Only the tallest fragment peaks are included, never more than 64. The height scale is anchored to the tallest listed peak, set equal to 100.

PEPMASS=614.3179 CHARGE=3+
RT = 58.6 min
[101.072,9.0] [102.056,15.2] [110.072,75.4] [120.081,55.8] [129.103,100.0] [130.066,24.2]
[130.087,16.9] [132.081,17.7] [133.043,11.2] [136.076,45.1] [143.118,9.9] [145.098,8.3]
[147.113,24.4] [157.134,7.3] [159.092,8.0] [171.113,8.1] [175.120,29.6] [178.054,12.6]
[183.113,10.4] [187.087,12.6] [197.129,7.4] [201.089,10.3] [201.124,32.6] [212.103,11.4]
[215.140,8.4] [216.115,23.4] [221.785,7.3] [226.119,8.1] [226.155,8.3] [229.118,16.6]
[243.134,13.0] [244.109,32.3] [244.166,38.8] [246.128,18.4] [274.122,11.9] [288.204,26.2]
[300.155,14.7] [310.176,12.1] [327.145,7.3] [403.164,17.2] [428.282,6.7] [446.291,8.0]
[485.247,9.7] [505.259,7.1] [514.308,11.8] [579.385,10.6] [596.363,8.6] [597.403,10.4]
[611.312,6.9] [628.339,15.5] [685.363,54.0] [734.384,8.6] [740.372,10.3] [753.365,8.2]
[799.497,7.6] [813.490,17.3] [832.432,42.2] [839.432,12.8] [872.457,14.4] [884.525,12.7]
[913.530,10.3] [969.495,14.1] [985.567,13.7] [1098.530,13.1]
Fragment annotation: 175.12 = y1; 288.20 = y2; 628.34 = y5; 685.36 = y6; 832.43 = y7; 969.50 = y8; 485.25 = y8^2; 1098.53 = y9; 872.46 = b7; 505.26 = b8^2; 611.31 = y5-17; 403.16 = internal C(cam)LE; 102.06 = imm E; 110.07 = imm H; 120.08 = imm F; 133.04 = imm C(cam)
Best hit: KC(cam)LELVEHFGPNELR
Chance of being right: 99%
Modifications: carbamidomethylation on C2 | Elemental formula: C81H129N23O24S | Calculated mass: 1839.9302 Da | Cleavages seen: 7 of 14 | Source protein: FAST kinase domain-containing protein 4 (TBRG4, Q969Z0) | Protein positions: 245-259 | Protein's organism: Homo sapiens | Neutral mass: 1839.932 Da

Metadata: Species: Homo sapiens. Frag. method: HCD.